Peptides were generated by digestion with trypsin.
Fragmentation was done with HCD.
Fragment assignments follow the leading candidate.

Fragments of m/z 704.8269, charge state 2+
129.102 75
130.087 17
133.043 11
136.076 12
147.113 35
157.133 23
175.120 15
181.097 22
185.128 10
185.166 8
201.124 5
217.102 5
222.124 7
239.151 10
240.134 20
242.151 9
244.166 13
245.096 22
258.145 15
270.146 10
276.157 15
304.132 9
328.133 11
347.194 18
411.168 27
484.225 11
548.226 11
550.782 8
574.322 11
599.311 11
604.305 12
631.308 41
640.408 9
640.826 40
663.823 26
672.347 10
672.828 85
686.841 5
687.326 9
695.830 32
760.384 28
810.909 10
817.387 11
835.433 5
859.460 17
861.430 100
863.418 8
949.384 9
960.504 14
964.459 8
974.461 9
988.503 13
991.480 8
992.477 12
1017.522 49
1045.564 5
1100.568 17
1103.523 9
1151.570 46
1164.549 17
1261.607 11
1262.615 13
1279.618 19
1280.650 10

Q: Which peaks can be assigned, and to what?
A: 147.11 (y1) | 276.16 (y2) | 347.19 (y3) | 574.32 (y5) | 760.38 (y7) | 861.43 (y8) | 960.50 (y9) | 1017.52 (y10) | 1164.55 (y11) | 1261.61 (y12) | 631.31 (y12 2+) | 245.10 (b2) | 548.23 (b5) | 949.38 (b9) | 129.10 (y1-H2O) | 130.09 (y1-NH3) | 258.15 (y2-H2O) | 1100.57 (y11-CH4SO) | 599.31 (y12-CH4SO 2+) | 181.10 (b2-CH4SO) | 328.13 (b3-CH4SO) | 484.23 (b5-CH4SO) | 217.10 (a2) | 672.83 (precursor-CH4SO 2+) | 695.83 (precursor-H2O 2+) | 304.13 (int. M[+15.9949]GV) | 1262.62 (y12 isotope)

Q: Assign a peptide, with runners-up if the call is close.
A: M[+15.9949]PM[+15.9949]GVTGENLAEK
Certainty: confident, 99%